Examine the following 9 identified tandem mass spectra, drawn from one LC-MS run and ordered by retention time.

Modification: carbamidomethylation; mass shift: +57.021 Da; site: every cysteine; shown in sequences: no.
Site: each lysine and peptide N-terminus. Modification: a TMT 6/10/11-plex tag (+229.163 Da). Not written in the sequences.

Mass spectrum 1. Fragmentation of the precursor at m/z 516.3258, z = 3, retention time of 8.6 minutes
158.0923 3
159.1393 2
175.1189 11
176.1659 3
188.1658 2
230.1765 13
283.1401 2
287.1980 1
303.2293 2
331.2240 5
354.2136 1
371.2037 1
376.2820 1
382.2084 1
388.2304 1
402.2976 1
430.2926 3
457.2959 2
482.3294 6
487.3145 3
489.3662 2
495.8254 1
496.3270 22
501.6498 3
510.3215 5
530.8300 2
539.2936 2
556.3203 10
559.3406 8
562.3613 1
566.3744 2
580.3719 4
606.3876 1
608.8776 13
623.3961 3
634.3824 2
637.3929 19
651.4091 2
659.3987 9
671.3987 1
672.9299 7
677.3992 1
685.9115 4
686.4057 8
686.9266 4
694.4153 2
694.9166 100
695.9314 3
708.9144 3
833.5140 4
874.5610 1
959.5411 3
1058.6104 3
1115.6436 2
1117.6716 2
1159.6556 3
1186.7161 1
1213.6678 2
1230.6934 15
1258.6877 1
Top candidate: TVGFKPAGGVR
Probability: 99%
Molecular formula: C65[13C]8H121N17[15N]2O17
Mass error: +10.3 ppm
Share of listed intensity explained: 37%
Protein's organism: Escherichia coli
Interpreted peaks: 496.3270 b(5)^2+ | 637.3929 b(9)^2+ | 608.8776 b(8)^2+ | 175.1189 y(1) | 556.3203 y(6) | 559.3406 y(9)^2+ | 510.3215 parent-H2O^3+ | 331.2240 b(1) | 580.3719 b(7)^2+ | 686.9266 b(10)^2+ | 487.3145 b(3) | 430.2926 b(2) | 158.0923 y(1)-NH3 | 539.2936 y(6)-NH3 | 303.2293 a(1) | 634.3824 b(4) | 530.8300 y(8)^2+ | 1117.6716 y(9) | 457.2959 y(7)^2+ | 283.1401 int PAGG | 388.2304 y(4) | 382.2084 int PAGGV | 371.2037 y(4)-NH3 | 606.3876 a(4) | 402.2976 a(2) | 562.3613 int GFK

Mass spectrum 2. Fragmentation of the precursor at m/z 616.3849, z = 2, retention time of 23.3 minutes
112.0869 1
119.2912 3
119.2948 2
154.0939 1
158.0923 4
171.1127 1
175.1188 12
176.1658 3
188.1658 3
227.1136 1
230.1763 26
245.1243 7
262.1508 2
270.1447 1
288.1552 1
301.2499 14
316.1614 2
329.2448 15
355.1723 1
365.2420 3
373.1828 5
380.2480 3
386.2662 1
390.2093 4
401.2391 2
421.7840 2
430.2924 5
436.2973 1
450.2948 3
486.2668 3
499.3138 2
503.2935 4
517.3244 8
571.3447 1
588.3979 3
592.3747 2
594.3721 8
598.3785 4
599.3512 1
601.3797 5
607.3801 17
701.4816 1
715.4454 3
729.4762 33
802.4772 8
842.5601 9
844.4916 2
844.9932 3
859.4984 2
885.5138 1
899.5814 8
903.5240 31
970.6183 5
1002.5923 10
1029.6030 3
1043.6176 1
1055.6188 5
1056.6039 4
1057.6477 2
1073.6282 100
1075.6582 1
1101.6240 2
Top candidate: VTSVLIGASR
Probability: 99%
Molecular formula: C51[13C]4H99N14[15N]O16
Mass error: +4.4 ppm
Share of listed intensity explained: 48%
Protein's organism: Escherichia coli
Interpreted peaks: 729.4762 b(5) | 903.5240 y(9) | 607.3801 parent-H2O^2+ | 329.2448 b(1) | 175.1188 y(1) | 842.5601 b(6) | 899.5814 b(7) | 802.4772 y(8) | 517.3244 b(3) | 245.1243 y(2)-NH3 | 373.1828 y(4)-NH3 | 430.2924 b(2) | 970.6183 b(8) | 390.2093 y(4) | 158.0923 y(1)-NH3 | 598.3785 b(4)-H2O | 503.2935 y(5) | 715.4454 y(7) | 486.2668 y(5)-NH3 | 316.1614 y(3)-NH3 | 401.2391 int TSVL | 1057.6477 b(9) | 499.3138 b(3)-H2O | 262.1508 y(2) | 288.1552 int TSV | 885.5138 y(9)-H2O | 112.0869 Imm-R-NH3 | 701.4816 a(5) | 599.3512 y(6)-NH3 | 171.1127 int IG | 270.1447 int TSV-H2O

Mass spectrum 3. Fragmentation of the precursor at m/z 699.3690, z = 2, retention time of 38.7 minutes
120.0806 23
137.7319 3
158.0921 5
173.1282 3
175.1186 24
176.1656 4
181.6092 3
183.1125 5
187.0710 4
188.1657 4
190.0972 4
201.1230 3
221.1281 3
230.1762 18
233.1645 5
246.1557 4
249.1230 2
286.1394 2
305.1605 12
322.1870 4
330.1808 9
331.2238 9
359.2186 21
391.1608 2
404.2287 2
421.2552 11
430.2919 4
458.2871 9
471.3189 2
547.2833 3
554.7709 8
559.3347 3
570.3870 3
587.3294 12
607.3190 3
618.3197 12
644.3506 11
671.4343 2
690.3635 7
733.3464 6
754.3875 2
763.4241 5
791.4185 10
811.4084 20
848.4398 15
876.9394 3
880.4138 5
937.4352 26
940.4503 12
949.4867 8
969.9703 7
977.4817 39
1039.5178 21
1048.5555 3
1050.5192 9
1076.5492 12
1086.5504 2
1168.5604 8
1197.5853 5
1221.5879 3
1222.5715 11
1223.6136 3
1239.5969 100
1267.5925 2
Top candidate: EVEGFGEVFR
Probability: 99%
Molecular formula: C61[13C]4H97N14[15N]O19
Mass error: +3.2 ppm
Share of listed intensity explained: 47%
Protein's organism: Escherichia coli
Interpreted peaks: 977.4817 b(7) | 175.1186 y(1) | 120.0806 Imm-F | 1039.5178 y(9) | 811.4084 y(7) | 848.4398 b(6) | 940.4503 y(8) | 305.1605 y(2)-NH3 | 587.3294 b(3) | 1076.5492 b(8) | 421.2552 y(3) | 644.3506 b(4) | 791.4185 b(5) | 458.2871 b(2) | 949.4867 a(7) | 690.3635 parent-H2O^2+ | 158.0921 y(1)-NH3 | 430.2919 a(2) | 322.1870 y(2) | 187.0710 int EG | 559.3347 a(3) | 1223.6136 b(9) | 1048.5555 a(8) | 607.3190 y(5) | 404.2287 y(3)-NH3 | 286.1394 int VEG | 754.3875 y(6) | 391.1608 int EGFG

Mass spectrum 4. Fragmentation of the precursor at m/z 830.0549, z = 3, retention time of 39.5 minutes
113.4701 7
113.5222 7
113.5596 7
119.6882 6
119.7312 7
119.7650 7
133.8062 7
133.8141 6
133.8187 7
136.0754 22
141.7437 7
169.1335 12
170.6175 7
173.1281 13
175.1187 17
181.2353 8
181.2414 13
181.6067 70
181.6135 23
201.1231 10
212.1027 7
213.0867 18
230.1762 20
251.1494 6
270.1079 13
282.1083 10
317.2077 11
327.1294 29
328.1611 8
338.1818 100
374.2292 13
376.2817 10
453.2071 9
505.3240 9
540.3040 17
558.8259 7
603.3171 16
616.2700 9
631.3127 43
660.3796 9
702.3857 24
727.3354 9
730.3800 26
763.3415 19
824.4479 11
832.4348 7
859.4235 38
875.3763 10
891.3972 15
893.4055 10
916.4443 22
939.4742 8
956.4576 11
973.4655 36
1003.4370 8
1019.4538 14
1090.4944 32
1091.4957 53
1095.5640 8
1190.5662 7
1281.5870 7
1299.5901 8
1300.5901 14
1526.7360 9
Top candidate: SGPCVEGGPDNVAQQFYDYR
Probability: 99%
Molecular formula: C105[13C]4H159N28[15N]O36S
Mass error: +4.1 ppm
Share of listed intensity explained: 54%
Protein's organism: Escherichia coli
Interpreted peaks: 338.1818 y(2) | 631.3127 b(4) | 859.4235 b(6) | 973.4655 b(8) | 1090.4944 y(8) | 327.1294 int PDN | 730.3800 b(5) | 702.3857 a(5) | 136.0754 Imm-Y | 916.4443 b(7) | 763.3415 y(5) | 213.0867 int PD | 175.1187 y(1) | 603.3171 a(4) | 891.3972 y(6) | 1019.4538 y(7) | 374.2292 b(2) | 270.1079 int GPD | 317.2077 b(1) | 453.2071 y(3) | 616.2700 y(4) | 1299.5901 b(11) | 328.1611 int AQQ | 212.1027 int GGP | 1281.5870 b(11)-H2O

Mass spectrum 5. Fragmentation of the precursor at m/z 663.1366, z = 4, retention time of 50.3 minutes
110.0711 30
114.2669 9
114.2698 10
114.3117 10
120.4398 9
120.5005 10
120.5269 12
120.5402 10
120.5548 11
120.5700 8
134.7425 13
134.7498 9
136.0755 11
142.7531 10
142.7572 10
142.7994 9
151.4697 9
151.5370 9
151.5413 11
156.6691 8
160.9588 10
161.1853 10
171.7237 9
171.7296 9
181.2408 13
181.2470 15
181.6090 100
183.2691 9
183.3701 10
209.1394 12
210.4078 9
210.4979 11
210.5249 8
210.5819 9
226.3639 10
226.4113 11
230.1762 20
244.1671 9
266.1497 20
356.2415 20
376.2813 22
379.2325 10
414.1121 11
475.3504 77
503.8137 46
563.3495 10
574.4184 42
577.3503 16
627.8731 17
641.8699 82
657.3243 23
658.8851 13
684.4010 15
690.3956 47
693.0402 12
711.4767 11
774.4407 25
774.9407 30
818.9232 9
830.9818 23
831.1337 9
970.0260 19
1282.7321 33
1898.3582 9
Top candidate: KAYGQFEPPALYDHVVK
Probability: 99%
Molecular formula: C117[13C]12H196N25[15N]3O31
Mass error: +9.0 ppm
Share of listed intensity explained: 49%
Protein's organism: Escherichia coli
Interpreted peaks: 641.8699 b(7)^2+ | 475.3504 y(2) | 690.3956 b(8)^2+ | 503.8137 b(5)^2+ | 574.4184 y(3) | 1282.7321 b(7) | 110.0711 Imm-H | 774.9407 b(10)^2+ M+1 | 774.4407 b(10)^2+ | 830.9818 b(11)^2+ | 376.2813 y(1) | 356.2415 y(4)^2+ | 970.0260 b(13)^2+ | 577.3503 b(6)^2+ | 684.4010 y(10)^2+ | 658.8851 parent-NH3^4+ | 711.4767 y(4) | 136.0755 Imm-Y

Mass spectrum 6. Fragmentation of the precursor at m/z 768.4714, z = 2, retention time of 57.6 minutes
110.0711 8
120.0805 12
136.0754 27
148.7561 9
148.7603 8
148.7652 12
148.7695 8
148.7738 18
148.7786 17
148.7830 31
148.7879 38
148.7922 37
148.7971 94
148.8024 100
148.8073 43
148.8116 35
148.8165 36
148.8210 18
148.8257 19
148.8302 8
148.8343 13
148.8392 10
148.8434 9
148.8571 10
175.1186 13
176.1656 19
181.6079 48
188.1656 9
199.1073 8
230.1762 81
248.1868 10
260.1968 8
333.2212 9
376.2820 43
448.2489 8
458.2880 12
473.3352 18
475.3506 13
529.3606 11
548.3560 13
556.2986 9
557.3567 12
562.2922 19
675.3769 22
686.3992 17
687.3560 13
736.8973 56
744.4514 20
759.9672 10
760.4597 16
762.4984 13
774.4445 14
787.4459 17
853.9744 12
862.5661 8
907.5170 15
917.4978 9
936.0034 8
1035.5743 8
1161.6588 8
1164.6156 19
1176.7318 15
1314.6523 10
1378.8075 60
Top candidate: MSNLVTSVVK
Probability: 90%
Molecular formula: C62[13C]8H124N14[15N]2O19S
Mass error: +8.1 ppm
Share of listed intensity explained: 11%
Protein's organism: Escherichia coli
Interpreted peaks: 376.2820 y(1) | 675.3769 b(4) | 562.2922 b(3) | 774.4445 b(5) | 475.3506 y(2) | 762.4984 y(5) | 759.9672 parent-NH3^2+ | 333.2212 a(1) | 448.2489 b(2)

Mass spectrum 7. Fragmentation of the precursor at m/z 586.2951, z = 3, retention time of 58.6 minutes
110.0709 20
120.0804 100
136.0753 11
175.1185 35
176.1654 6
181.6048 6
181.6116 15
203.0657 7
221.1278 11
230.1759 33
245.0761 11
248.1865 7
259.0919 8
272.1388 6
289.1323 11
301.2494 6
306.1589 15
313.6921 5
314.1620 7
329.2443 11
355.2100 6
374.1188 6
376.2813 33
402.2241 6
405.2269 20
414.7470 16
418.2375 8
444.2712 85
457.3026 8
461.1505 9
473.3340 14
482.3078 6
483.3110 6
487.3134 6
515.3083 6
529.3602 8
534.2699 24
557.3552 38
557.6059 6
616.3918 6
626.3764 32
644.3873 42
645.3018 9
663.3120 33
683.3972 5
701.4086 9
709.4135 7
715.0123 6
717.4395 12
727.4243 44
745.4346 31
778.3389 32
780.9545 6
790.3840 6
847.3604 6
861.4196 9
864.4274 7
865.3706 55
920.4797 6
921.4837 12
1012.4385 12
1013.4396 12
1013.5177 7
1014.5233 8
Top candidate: VDLSTFSDEEVMR
Probability: 99%
Molecular formula: C72[13C]4H122N17[15N]O27S
Mass error: +4.7 ppm
Share of listed intensity explained: 52%
Protein's organism: Escherichia coli
Interpreted peaks: 120.0804 Imm-F | 865.3706 y(7) | 727.4243 b(5)-H2O | 644.3873 b(4) | 175.1185 y(1) | 663.3120 y(5) | 778.3389 y(6) | 626.3764 b(4)-H2O | 745.4346 b(5) | 534.2699 y(4) | 405.2269 y(3) | 306.1589 y(2) | 1013.4396 y(8) M+1 | 1012.4385 y(8) | 289.1323 y(2)-NH3 | 245.0761 int DE | 645.3018 y(5)-H2O | 461.1505 int SDEE | 259.0919 int EE | 203.0657 int SD | 374.1188 int DEE | 847.3604 y(7)-H2O

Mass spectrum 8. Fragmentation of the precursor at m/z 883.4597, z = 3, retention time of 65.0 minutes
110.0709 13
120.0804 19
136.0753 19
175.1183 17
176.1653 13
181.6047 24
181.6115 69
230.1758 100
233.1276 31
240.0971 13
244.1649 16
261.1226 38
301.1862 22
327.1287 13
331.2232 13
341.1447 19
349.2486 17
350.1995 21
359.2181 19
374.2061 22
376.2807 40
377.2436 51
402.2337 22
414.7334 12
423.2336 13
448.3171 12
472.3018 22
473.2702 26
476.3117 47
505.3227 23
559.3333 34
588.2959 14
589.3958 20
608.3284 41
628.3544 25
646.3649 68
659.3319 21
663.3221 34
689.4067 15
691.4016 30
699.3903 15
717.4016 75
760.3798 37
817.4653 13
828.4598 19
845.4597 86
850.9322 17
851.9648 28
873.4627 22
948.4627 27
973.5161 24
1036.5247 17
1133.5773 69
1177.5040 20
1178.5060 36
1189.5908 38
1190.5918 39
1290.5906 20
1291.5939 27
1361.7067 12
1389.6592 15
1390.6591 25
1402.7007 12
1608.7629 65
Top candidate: TYNPQDIEQPLYEHWEK
Probability: 99%
Molecular formula: C116[13C]8H180N26[15N]2O36
Mass error: +9.4 ppm
Share of listed intensity explained: 15%
Protein's organism: Escherichia coli
Interpreted peaks: 608.3284 b(3) | 376.2807 y(1) | 1190.5918 b(8) | 691.4016 y(3) | 948.4627 b(6) | 505.3227 y(2) | 136.0753 Imm-Y | 828.4598 y(4) | 110.0709 Imm-H | 331.2232 b(1) | 414.7334 y(4)^2+

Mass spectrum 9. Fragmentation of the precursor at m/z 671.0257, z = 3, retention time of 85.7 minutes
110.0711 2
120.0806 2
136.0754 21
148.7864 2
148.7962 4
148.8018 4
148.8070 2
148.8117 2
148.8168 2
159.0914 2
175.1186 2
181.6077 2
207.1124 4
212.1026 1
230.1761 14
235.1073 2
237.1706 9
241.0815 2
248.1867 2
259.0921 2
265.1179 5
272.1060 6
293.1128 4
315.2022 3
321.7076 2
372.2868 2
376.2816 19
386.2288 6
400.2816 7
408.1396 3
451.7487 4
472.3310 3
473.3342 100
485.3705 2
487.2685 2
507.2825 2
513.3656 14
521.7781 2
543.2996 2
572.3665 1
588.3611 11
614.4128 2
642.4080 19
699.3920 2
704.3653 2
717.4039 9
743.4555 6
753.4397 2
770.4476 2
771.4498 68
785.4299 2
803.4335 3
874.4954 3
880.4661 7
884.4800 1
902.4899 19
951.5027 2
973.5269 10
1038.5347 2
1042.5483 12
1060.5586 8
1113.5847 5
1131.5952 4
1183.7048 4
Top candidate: GLIEEMASAYEDPK
Probability: 99%
Molecular formula: C83[13C]8H145N17[15N]2O29S
Mass error: +8.3 ppm
Share of listed intensity explained: 81%
Protein's organism: Escherichia coli
Interpreted peaks: 473.3342 y(2) | 771.4498 b(5) | 136.0754 Imm-Y | 376.2816 y(1) | 642.4080 b(4) | 902.4899 b(6) | 513.3656 b(3) | 1042.5483 b(8)-H2O | 588.3611 y(3) | 973.5269 b(7) | 237.1706 y(2)^2+ | 717.4039 y(4) | 1060.5586 b(8) | 400.2816 b(2) | 880.4661 y(5) | 743.4555 a(5) | 1113.5847 b(9)-H2O | 265.1179 int YE-CO | 1131.5952 b(9) | 293.1128 int YE | 207.1124 int AY-CO | 874.4954 a(6) | 259.0921 int EE | 699.3920 y(4)-H2O | 235.1073 int AY | 1038.5347 y(7) | 241.0815 int EE-H2O | 372.2868 a(2) | 951.5027 y(6) | 753.4397 b(5)-H2O | 614.4128 a(4) | 485.3705 a(3) | 884.4800 b(6)-H2O

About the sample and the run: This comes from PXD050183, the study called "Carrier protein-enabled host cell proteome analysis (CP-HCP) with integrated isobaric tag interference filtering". Sample source (organism): Escherichia coli. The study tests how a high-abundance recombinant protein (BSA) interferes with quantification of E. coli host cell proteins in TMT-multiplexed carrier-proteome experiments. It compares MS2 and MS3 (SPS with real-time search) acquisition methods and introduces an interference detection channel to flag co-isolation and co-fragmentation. Sample details: strain: DH5-alpha; material: cell lysate digest; medium: LB broth. The proteins were cleaved with trypsin. The instrument in this experiment was Orbitrap Fusion; ions were fragmented by HCD.